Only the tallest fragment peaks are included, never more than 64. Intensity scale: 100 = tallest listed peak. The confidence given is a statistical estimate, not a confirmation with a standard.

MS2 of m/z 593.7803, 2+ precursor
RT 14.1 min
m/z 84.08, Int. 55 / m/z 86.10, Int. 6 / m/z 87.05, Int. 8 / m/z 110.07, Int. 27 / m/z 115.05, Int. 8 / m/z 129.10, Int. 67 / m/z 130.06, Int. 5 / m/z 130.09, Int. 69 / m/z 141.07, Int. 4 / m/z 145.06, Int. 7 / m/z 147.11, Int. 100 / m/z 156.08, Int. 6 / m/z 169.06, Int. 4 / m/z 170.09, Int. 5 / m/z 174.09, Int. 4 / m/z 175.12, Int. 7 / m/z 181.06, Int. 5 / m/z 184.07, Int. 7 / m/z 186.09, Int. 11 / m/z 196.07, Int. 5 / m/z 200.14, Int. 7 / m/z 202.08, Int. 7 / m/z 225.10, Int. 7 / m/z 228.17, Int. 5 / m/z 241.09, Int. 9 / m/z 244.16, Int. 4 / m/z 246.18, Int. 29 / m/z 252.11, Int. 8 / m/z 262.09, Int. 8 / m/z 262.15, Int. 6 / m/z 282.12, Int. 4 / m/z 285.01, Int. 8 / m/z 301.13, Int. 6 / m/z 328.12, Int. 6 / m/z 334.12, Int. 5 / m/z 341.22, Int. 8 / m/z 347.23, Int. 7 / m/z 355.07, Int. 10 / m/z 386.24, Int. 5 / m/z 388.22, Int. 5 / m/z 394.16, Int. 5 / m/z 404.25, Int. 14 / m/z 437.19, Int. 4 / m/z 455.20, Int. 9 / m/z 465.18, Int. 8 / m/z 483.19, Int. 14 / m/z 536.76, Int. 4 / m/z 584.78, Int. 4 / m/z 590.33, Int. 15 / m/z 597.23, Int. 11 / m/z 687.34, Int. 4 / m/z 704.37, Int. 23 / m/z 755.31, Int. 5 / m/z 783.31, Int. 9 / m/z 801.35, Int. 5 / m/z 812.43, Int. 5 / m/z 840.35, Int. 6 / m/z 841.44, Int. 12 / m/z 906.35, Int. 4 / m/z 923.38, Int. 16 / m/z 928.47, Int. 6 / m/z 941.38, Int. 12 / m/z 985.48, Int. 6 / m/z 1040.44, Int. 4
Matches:
1) GGSGSHNWGTVK | confident, 99%
Monoisotopic mass: 1185.5527 Da | Precursor mass error: -5.6 ppm | Cleavages seen: 10 of 11 | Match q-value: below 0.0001 | Protein: SERPINE1 mRNA-binding protein 1 (SERBP1, Q8NC51) | Residues: 217-228 | Protein's organism: Homo sapiens
Peak identities:
84.08: imm. K-NH3
87.05: a2
110.07: imm. H
115.05: b2
129.10: y1-H2O
130.09: y1-NH3
145.06: internal-GS
147.11: y1
174.09: a3
184.07: b3-H2O
202.08: b3
225.10: internal-SH
228.17: y2-H2O
241.09: b4-H2O
246.18: y2
252.11: internal-HN
282.12: internal-GSH
301.13: internal-NW
328.12: b5-H2O
347.23: y3
386.24: y4-H2O
404.25: y4
455.20: a6
465.18: b6-H2O
483.19: b6
536.76: y10^2+
584.78: p-H2O^2+
590.33: y5
597.23: b7
687.34: y6-NH3
704.37: y6
783.31: b8
840.35: b9
841.44: y7
923.38: b10-H2O
928.47: y8
941.38: b10
985.48: y9
1040.44: b11

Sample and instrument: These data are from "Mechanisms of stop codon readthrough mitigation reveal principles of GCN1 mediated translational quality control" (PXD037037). The study covers Caenorhabditis elegans and Homo sapiens. Enzyme: trypsin. The spectra come from Q Exactive HF, and fragmentation was by HCD.